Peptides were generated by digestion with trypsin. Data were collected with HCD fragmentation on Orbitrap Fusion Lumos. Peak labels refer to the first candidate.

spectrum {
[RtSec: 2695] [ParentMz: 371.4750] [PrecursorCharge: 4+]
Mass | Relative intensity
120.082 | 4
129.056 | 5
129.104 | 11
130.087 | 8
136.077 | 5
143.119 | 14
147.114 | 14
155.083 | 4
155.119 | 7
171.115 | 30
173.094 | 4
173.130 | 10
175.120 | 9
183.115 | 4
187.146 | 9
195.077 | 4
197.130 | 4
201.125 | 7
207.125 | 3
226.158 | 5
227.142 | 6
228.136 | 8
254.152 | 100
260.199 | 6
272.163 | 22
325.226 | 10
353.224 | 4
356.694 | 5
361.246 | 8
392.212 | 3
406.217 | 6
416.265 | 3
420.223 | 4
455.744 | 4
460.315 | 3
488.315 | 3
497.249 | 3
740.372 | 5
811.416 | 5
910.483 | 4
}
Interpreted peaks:
m/z 147.114: y1
m/z 260.199: y2
m/z 361.246: y3
m/z 460.315: y4
m/z 740.372: b6
m/z 420.223: b7^2
m/z 910.483: b8
m/z 455.744: b8^2
m/z 129.104: y1-H2O
m/z 130.087: y1-NH3
m/z 497.249: b4-NH3
Suggested sequence: KDRNPEVALVTIK 0.99
Chemical formula: C65H115N19O20
Calculated monoisotopic mass: 1481.8566 Da
Precursor mass error: +9.6 ppm
Share of listed intensity explained: 19%
Measured neutral mass: 1481.871 Da